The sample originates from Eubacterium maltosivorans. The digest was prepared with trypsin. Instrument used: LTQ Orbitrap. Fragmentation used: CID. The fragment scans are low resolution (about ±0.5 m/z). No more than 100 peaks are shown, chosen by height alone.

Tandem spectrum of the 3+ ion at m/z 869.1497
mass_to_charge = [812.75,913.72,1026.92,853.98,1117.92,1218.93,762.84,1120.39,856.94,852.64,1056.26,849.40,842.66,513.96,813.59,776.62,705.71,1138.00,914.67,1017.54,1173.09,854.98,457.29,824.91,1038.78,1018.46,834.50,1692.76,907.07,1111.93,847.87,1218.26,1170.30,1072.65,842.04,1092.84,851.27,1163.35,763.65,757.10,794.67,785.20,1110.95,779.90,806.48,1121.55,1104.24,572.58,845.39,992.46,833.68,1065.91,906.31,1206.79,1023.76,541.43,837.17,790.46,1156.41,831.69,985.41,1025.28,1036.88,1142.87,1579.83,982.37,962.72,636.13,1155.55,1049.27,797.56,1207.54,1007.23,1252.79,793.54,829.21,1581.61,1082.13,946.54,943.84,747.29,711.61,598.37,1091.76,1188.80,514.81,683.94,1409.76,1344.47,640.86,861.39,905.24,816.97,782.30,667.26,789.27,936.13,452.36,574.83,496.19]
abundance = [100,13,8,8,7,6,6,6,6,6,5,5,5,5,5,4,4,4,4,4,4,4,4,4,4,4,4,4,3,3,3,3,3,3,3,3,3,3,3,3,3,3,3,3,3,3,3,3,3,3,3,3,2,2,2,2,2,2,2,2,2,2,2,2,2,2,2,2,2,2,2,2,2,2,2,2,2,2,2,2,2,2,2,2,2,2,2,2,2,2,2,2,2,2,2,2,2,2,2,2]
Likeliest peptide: GLPVEGLKAEVIEEDIPIKESALR - very high, 99%
Modifications: none
Matched intensity: 33%
Backbone bonds with an ion: 5 of 23
Protein: Electron transfer flavoprotein alpha/beta-subunit N-terminal domain-containing protein (CPZ25_012180, A0A4P9C9C7)
Location: 166-189
Protein's organism: Eubacterium maltosivorans
Neutral mass: 2604.427 Da
Residues the ladder does not order: G1-L2, P3-V11, E13-D15, P17-R24
Assigned peaks:
  757.10 y13 2+
  790.46 b15 2+
  812.75 y22 3+
  913.72 y8
  914.67 y8 M+1
  1206.79 b12
  1218.26 y22 2+
  1579.83 b15
  1692.76 b16